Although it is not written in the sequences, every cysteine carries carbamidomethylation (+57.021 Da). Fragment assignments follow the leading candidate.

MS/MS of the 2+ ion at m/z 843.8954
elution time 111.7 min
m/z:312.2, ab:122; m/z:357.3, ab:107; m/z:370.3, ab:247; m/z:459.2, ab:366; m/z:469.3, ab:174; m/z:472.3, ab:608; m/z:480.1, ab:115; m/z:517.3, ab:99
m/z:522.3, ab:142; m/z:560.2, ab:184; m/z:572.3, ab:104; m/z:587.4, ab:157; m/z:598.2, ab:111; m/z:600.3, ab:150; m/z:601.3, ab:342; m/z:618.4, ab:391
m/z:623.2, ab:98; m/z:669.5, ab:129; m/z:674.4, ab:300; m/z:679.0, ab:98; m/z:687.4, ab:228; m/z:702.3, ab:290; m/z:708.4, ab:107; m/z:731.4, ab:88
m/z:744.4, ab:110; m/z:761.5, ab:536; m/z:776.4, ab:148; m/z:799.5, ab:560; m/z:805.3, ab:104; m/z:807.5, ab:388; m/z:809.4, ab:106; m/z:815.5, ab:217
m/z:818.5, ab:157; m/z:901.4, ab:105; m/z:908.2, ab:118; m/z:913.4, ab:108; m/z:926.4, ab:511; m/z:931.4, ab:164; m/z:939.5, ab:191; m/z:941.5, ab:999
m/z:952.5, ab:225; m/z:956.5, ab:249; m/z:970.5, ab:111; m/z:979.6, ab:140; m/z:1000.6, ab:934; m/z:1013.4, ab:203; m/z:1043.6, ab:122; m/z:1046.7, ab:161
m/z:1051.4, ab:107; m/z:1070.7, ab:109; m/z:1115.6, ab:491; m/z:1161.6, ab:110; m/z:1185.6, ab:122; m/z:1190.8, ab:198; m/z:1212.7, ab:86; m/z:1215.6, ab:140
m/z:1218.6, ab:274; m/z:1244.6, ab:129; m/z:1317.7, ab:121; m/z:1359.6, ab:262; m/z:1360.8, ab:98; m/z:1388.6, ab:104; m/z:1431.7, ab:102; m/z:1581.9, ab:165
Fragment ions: y4 = 472.3; y5 +D = 587.4; y6 +S = 674.4; y7 +S = 761.5; y10 +PAA = 1000.6; y11 +D = 1115.6; y12 +E = 1244.6; y13 +D = 1359.6; b5 = 572.3; b6 +D = 687.4; b9 +PAA = 926.4; b10 +S = 1013.4; b12 +SD = 1215.6; y3-H2O = 357.3; y7-NH3 = 744.4
Best hit: DIVDEDPAASSDPLSR
Estimated confidence: almost certain, 99%
Mods: none
Mass error: +1.1 ppm
Explained intensity: 34%
Bonds covered: 8 of 15
Order not shown by the fragments: D1-V3, P7-A9, P13-R16

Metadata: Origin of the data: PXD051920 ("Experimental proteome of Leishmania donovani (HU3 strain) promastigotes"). Organism(s): Leishmania donovani. Sample details: strain: HU3; material: promastigote cells; time: mid-logarithmic growth phase; medium: RPMI with 10% fetal bovine serum and hemin. enzyme=trypsin. Analysis was carried out on LTQ Orbitrap Velos. Expect fragment mass errors of up to 0.5 m/z.